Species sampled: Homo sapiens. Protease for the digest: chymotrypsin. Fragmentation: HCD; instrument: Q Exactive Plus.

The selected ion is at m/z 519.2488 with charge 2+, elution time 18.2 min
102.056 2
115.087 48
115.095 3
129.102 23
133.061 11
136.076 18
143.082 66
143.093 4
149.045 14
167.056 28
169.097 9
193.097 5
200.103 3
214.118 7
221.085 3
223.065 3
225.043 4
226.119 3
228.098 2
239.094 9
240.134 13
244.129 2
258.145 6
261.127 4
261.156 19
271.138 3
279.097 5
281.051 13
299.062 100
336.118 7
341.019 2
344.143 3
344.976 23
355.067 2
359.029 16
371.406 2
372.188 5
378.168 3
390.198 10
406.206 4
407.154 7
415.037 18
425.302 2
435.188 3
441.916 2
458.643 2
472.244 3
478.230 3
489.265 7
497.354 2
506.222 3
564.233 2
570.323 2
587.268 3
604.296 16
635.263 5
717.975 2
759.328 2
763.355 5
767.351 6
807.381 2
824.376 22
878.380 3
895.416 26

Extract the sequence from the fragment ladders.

The precursor is at m/z 519.2488, its charge is 2+, and its neutral mass is 1036.483 Da.

The y ions, taken from the C-terminus, build up from water plus a proton (19.018):
y1 133.061: +114.043 = N
y2 261.156: +128.095 = K
y3 390.198: +129.042 = E
y4 489.265: +99.067 = V
y5 604.296: +115.031 = D
y6 767.351: +163.055 = Y
y7 824.376: +57.025 = G
y8 895.416: +71.040 = A
Gap between the last y ion and the whole peptide (MH+): 142.07 = possibly A + A

b ions: N-terminus first, starting mass one proton (1.007):
b2 143.082: +142.075 = possibly A + A
b3 214.118: +71.036 = A
b4 271.138: +57.020 = G

That gives <gap 142.075>AGYDVEKN; these steps do not settle the rest.

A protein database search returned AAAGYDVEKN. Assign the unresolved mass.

142.075 Da is AA, whose residues add up to 142.074.
Total: 1036.483 Da calculated, 1036.483 Da from the precursor.

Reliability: 0.99
Annotation: 143.082: b_2; 115.087: a_2; 895.416: y_8; 824.376: y_7; 261.156: y_2; 136.076: Imm-Y; 604.296: y_5; 240.134: EK-H2O internal; 133.061: y_1; 390.198: y_3; 407.154: AGYD internal; 489.265: y_4; 214.118: b_3; 336.118: GYD internal; 767.351: y_6; 258.145: EK internal; 372.188: y_3-H2O; 279.097: YD internal; 271.138: b_4; 344.143: DVE internal; 200.103: AAG internal; 378.168: YDV internal; 472.244: y_4-NH3; 435.188: GYDV internal; 587.268: y_5-NH3; 878.380: y_8-NH3; 759.328: b_8-H2O; 244.129: y_2-NH3; 102.056: Imm-E